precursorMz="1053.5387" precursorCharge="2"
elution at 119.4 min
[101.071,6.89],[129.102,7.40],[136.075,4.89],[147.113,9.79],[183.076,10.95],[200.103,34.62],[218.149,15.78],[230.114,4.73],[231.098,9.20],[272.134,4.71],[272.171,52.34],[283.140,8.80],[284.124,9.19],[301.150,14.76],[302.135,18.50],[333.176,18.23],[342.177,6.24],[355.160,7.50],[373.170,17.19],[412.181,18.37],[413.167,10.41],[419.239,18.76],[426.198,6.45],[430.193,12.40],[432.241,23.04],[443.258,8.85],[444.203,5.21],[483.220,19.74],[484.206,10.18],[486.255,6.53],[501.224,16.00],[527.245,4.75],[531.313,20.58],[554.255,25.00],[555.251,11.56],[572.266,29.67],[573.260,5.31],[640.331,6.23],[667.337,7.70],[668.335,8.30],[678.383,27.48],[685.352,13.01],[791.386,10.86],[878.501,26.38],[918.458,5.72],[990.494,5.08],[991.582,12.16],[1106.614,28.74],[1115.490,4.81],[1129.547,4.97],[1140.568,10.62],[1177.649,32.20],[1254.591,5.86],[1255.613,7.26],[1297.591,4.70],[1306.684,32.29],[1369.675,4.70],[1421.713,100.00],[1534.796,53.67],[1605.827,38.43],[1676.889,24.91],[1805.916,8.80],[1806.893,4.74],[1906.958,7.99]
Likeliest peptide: AQTEAAIDEADLSLFVVDAK
Confidence: 99%
Modifications: none; Precursor error: +4.8 ppm; Bond coverage: 17 of 19; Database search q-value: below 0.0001; Observed mass: 2105.063 Da
Peak identities: [(147.113, "y1"), (218.149, "y2"), (333.176, "y3"), (432.241, "y4"), (531.313, "y5"), (678.383, "y6"), (878.501, "y8"), (991.582, "y9"), (1106.614, "y10"), (1177.649, "y11"), (1306.684, "y12"), (1421.713, "y13"), (1534.796, "y14"), (1605.827, "y15"), (1676.889, "y16"), (1805.916, "y17"), (1906.958, "y18"), (200.103, "b2"), (301.150, "b3"), (430.193, "b4"), (501.224, "b5"), (572.266, "b6"), (685.352, "b7"), (1115.490, "b11"), (129.102, "y1-H2O"), (183.076, "b2-NH3"), (283.140, "b3-H2O"), (284.124, "b3-NH3"), (412.181, "b4-H2O"), (413.167, "b4-NH3"), (483.220, "b5-H2O"), (484.206, "b5-NH3"), (554.255, "b6-H2O"), (667.337, "b7-H2O"), (1297.591, "b13-H2O"), (230.114, "int(QT)"), (231.098, "int(TE)"), (302.135, "int(TEA)"), (373.170, "int(TEAA)"), (101.071, "imm. Q")]

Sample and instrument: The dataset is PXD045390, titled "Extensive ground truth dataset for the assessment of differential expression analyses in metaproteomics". Peptides were produced with trypsin as the protease. The measurements used Orbitrap Exploris 480 as the mass spectrometer and HCD for fragmentation.